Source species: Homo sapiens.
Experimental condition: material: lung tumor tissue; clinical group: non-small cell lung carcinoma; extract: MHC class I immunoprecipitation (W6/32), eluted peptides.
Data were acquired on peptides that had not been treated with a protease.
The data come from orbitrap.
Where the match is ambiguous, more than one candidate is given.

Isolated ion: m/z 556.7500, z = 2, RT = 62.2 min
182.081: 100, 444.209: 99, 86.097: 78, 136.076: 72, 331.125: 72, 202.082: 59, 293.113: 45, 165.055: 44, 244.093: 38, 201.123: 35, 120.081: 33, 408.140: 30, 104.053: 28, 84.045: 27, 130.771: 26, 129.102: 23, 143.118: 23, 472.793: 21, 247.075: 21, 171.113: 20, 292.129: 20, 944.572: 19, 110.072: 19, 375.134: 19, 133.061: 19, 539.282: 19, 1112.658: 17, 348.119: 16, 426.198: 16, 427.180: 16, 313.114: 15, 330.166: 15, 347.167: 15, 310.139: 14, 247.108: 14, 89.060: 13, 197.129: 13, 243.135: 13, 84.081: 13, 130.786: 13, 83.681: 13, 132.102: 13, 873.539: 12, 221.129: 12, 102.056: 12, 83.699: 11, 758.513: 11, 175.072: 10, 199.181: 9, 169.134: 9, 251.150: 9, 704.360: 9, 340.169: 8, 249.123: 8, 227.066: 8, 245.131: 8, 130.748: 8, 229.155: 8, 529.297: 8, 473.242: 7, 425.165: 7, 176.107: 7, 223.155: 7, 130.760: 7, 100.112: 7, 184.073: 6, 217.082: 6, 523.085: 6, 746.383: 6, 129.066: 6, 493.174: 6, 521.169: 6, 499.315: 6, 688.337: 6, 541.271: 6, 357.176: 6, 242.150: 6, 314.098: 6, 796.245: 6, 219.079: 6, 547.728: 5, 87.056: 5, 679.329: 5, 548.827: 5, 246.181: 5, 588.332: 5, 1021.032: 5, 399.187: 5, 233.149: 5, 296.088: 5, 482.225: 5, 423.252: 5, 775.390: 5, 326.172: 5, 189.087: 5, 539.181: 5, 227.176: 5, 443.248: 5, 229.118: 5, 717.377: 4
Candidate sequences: {"NSELIMDQY": "99%"}
Chemical formula: C47H73N11O18S | Error: -0.1 ppm | Bonds covered: 6 of 8 | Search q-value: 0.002 | From protein: A-kinase anchor protein 11 (AKAP11, Q9UKA4) | Residues: 1359-1367 | Order not fixed by the main ion series: N1-S2, I5-M6
Fragment ions: imm E-H2O = 84.045 | imm L/I = 86.097 | a1+ = 87.056 | imm E = 102.056 | imm M = 104.053 | imm Y = 136.076 | y1+ = 182.081 | b2-H2O+ = 184.073 | internal SE-CO = 189.087 | internal LI-CO = 199.181 | b2+ = 202.082 | internal SE = 217.082 | internal MD-CO = 219.079 | internal LI = 227.176 | internal EL = 243.135 | internal DQ = 244.093 | internal IM = 245.131 | internal MD = 247.075 | y2-H2O+ = 292.129 | y2-NH3+ = 293.113 | y2+ = 310.139 | b3-H2O+ = 313.114 | b3-NH3+ = 314.098 | internal SEL = 330.166 | b3+ = 331.125 | internal MDQ = 375.134 | y3-NH3+ = 408.140 | y3+ = 425.165 | b4-H2O+ = 426.198 | b4-NH3+ = 427.180 | internal SELI = 443.248 | b4+ = 444.209 | internal LIMD = 473.242 | y4-NH3+ = 539.181 | b5-H2O+ = 539.282 | b6+ = 688.337